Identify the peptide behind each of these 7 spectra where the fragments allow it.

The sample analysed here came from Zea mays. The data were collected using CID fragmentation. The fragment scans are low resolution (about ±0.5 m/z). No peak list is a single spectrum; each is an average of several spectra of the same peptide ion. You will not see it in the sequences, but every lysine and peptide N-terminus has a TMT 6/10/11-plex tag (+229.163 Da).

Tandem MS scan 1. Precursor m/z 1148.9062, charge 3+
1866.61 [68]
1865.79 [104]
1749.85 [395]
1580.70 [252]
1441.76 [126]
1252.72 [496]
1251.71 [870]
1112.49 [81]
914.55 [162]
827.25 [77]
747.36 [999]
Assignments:
y4 747.36
y11^2 827.25
y12 1749.85
y22^2 1441.76
b9 1251.71
b12 1580.70
a6 914.55
b9 isotope 1252.72
Sequence: SFVSEYPIVSIEDPFDQDDWVHYAK
Confidence: 0.90
Molecular formula: C155[13C]8H232N32[15N]2O48

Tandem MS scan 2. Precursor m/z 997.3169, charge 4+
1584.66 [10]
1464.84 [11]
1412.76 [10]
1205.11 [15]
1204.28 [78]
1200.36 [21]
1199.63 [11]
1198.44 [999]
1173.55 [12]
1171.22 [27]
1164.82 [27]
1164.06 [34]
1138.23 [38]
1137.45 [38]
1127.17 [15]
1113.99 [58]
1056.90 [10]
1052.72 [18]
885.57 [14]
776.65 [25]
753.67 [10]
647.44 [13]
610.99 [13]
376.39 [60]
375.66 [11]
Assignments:
y1 376.39
Sequence: ELAAQPDVDGFLVGGASLKPEFIDIINAATVK
Confidence: 0.60
Next best: anything else - 0.40

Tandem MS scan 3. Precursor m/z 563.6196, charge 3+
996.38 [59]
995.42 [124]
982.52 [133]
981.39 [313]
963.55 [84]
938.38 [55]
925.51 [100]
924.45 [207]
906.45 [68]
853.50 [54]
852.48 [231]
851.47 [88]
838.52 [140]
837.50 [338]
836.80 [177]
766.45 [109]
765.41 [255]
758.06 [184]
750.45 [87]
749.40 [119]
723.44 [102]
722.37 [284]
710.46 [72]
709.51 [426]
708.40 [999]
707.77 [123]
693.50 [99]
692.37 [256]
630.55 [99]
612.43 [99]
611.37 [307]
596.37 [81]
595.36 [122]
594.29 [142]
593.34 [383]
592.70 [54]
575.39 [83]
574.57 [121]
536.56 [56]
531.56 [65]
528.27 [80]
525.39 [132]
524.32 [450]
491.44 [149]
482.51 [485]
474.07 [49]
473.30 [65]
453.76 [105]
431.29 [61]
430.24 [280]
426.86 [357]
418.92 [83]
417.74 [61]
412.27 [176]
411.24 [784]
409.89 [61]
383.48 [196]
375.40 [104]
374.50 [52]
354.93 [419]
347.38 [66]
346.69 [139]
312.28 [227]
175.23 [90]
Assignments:
y1 175.23
y2 312.28
y3 411.24
y4 524.32
y5 611.37
y6 708.40
y6^2 354.93
y7 765.41
y7^2 383.48
y8 852.48
y8^2 426.86
y11^2 630.55
b2 430.24
b3 593.34
b5 837.50
b6 924.45
b7 981.39
b12^2 758.06
y8-H2O^2 417.74
b6-H2O 906.45
b6-H2O^2 453.76
b7-H2O^2 or y9-H2O^2 482.51
y9^2 or b7^2 491.44
b2 isotope 431.29
y4 isotope 525.39
y5 isotope 612.43
y6 isotope 709.51
y7 isotope 766.45
b5 isotope 838.52
y8 isotope 853.50
b6 isotope 925.51
b7 isotope 982.52
Sequence: AEYDESGPSIVHR
Confidence: 0.99
Molecular formula: C70[13C]4H114N19[15N]O25

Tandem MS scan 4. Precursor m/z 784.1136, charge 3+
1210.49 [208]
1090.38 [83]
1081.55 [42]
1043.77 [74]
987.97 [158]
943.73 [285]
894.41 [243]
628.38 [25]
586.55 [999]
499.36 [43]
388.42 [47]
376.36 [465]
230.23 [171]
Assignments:
y1 376.36
y3 586.55
y4 943.73
b6 894.41
b13^2 987.97
b4-H2O 628.38
Sequence: DDADFTWEVVKPLK
Confidence: 0.90
Molecular formula: C101[13C]12H175N20[15N]3O30

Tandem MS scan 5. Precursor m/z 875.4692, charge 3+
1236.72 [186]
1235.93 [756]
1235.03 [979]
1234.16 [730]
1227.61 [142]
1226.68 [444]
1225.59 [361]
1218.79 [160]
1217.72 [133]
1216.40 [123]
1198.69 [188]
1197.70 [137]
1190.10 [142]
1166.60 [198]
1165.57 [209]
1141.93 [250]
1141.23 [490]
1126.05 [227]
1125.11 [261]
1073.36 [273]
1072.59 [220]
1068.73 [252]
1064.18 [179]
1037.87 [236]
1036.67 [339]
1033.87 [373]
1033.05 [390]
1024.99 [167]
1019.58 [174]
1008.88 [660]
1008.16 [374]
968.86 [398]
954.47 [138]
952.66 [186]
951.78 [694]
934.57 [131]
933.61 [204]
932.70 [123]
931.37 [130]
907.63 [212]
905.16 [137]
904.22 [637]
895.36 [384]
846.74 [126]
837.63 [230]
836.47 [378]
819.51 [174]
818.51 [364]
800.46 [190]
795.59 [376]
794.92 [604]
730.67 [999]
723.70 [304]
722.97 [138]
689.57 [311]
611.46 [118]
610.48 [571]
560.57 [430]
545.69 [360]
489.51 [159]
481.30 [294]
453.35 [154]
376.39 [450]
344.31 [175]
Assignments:
y1 376.39
y2 489.51
y3 560.57
y4 689.57
y5 818.51
y6 933.61
y7^2 545.69
y8 1218.79
y10^2 730.67
y11^2 794.92
y13^2 895.36
y14^2 951.78
y15^2 1008.16
y17^2 1141.23
b1 344.31
b2 481.30
b3 610.48
b4 723.70
b5 836.47
b6 907.63
b7 1036.67
b8 1165.57
b12^2 846.74
b13^2 904.22
b14^2 968.86
b15^2 1033.05
b16^2 1068.73
b17^2 1125.11
b7-NH3 1019.58
a2 453.35
y16^2 or y7-NH3 1072.59
b3 isotope 611.46
y5 isotope 819.51
b5 isotope 837.63
y6 isotope 934.57
Sequence: NHEILAEEIQERDEEALK
Confidence: 0.99
Molecular formula: C107[13C]8H188N28[15N]2O39

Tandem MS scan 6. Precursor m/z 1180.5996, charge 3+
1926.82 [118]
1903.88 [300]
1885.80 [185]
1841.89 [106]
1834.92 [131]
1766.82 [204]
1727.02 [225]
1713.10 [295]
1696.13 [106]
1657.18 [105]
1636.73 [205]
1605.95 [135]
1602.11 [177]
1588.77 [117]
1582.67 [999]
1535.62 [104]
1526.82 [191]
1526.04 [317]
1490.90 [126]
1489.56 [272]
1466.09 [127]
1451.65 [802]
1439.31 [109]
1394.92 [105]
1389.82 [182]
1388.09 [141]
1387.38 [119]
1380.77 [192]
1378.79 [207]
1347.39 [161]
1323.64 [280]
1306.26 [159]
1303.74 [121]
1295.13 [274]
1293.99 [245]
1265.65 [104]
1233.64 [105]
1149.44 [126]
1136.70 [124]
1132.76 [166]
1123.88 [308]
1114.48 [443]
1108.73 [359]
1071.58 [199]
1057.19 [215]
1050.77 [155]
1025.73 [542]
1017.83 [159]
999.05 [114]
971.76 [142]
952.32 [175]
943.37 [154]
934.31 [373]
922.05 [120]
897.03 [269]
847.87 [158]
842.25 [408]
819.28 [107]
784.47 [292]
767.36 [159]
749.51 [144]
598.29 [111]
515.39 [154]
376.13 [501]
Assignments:
y1 376.13
y4 767.36
y7 1050.77
y11 1489.56
y12 1636.73
y18^2 1108.73
y21^2 1303.74
y22^2 1347.39
b3 515.39
b7 934.31
b10 1323.64
b11 1380.77
b12 1451.65
b16 1903.88
b16^2 952.32
b17^2 1025.73
b19^2 1123.88
b24^2 1387.38
b26^2 1526.04
b27^2 1582.67
y13-NH3 1766.82
y17-H2O^2 1071.58
b13-NH3 1535.62
b16-H2O 1885.80
b16-H2O^2 943.37
Sequence: ATIANM(+15.99)SPEYGATM(+15.99)GFFPVDQVALDYLK
Confidence: 0.90
Molecular formula: C155[13C]8H249N33[15N]2O48S2

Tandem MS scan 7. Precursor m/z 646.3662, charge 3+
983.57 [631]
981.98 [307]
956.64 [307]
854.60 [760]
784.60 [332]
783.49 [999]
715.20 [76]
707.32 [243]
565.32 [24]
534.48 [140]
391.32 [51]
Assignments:
b5 783.49
b6 854.60
b5 isotope 784.60
Sequence: LVLEVAQHLGENMVR
Confidence: 0.60
Next best: anything else - 0.40